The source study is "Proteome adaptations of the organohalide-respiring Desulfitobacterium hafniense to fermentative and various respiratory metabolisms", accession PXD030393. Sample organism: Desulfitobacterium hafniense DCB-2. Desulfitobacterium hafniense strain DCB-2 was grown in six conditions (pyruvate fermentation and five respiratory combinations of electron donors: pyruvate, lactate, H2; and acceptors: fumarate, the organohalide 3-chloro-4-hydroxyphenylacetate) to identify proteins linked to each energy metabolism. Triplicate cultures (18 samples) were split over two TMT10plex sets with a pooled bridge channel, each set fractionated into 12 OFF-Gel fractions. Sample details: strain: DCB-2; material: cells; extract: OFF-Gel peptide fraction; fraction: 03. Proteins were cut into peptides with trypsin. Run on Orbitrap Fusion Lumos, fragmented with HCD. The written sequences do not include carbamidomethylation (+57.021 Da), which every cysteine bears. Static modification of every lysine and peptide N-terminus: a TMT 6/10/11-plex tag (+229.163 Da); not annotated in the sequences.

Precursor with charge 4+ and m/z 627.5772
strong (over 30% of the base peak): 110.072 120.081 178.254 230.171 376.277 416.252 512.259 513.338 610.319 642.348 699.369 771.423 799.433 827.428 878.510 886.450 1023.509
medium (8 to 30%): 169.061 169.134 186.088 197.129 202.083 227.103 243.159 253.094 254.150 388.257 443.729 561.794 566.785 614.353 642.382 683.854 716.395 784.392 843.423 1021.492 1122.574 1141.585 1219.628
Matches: unidentified
Precursor neutral mass: 2506.280 Da